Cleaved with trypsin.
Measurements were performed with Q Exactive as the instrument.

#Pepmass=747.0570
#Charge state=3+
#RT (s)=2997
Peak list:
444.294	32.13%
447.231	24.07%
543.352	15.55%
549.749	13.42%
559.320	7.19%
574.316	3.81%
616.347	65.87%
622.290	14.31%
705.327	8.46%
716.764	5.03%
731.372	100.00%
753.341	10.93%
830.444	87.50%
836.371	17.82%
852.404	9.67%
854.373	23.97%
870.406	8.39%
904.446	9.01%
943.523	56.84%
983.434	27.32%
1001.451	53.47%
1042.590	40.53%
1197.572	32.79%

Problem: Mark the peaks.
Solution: 444.294 (y4+), 559.320 (y5+ +D), 616.347 (y6+ +G), 731.372 (y7+ +D), 830.444 (y8+ +V), 943.523 (y9+ +L), 1042.590 (y10+ +V), 753.341 (b6+), 854.373 (b7+ +T), 1001.451 (b8+ +F), 1197.572 (b10+ +PV), 836.371 (b7-H2O+), 983.434 (b8-H2O+), 622.290 (internal-PTFFE)

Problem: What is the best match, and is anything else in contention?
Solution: MPTFFETFPVVLVDGDGIVR (very high, 98%)

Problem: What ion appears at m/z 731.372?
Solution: m/z 731.372 is y7+: the last 7 residues (DGDGIVR), charge 1+.

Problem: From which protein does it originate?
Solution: Photosystem II CP47 reaction center protein (psbB, P56777), residues 359 to 378.

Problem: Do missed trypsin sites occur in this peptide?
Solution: There are none.